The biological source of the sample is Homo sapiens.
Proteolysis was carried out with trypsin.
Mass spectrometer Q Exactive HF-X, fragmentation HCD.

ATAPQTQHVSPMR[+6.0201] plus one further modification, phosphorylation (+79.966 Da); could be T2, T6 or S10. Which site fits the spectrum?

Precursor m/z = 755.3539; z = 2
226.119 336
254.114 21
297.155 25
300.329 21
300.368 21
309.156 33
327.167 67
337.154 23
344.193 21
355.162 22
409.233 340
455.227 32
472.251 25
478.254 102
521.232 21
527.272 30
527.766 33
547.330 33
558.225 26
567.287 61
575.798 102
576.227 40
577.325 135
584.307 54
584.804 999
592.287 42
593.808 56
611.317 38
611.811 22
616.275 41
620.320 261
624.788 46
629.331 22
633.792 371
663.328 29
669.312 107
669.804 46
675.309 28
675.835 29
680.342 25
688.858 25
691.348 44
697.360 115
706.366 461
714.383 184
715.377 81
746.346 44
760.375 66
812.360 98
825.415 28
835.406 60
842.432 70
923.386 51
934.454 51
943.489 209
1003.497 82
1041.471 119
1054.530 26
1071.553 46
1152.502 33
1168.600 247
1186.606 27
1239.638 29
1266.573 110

S10 fits y_4 at 576.227, y_6 at 812.360 and b_8 at 835.406; the alternative, T6, fails to. Ion evidence (y_10²⁺ at 633.792, y_8 at 1041.471 and y_10 at 1266.573) fits S10, not T2. So it is S10: ATAPQTQHVS[+79.9663]PMR[+6.0201].

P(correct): 0.99
Assignments: 226.119 = b_3-H2O; 297.155 = int. APQ; 309.156 = int. PQT-H2O; 327.167 = int. PQT; 409.233 = y_3; 455.227 = int. PQTQ; 472.251 = y_8-H3PO4²⁺; 478.254 = y_4-H3PO4; 521.232 = y_8²⁺; 558.225 = y_4-H2O; 576.227 = y_4; 577.325 = y_5-H3PO4; 584.804 = y_10-H3PO4²⁺; 592.287 = int. PQTQH; 620.320 = y_11-H3PO4²⁺; 624.788 = y_10-H2O²⁺; 633.792 = y_10²⁺; 669.312 = y_11²⁺; 675.309 = y_5; 680.342 = b_7-H2O; 691.348 = int. PQTQHV; 706.366 = prec-H3PO4²⁺; 714.383 = y_6-H3PO4; 746.346 = prec-H2O²⁺; 812.360 = y_6; 835.406 = b_8; 842.432 = y_7-H3PO4; 923.386 = y_7-NH3; 943.489 = y_8-H3PO4; 1003.497 = b_10-H3PO4; 1041.471 = y_8; 1071.553 = y_9-H3PO4; 1152.502 = y_9-NH3; 1168.600 = y_10-H3PO4; 1239.638 = y_11-H3PO4; 1266.573 = y_10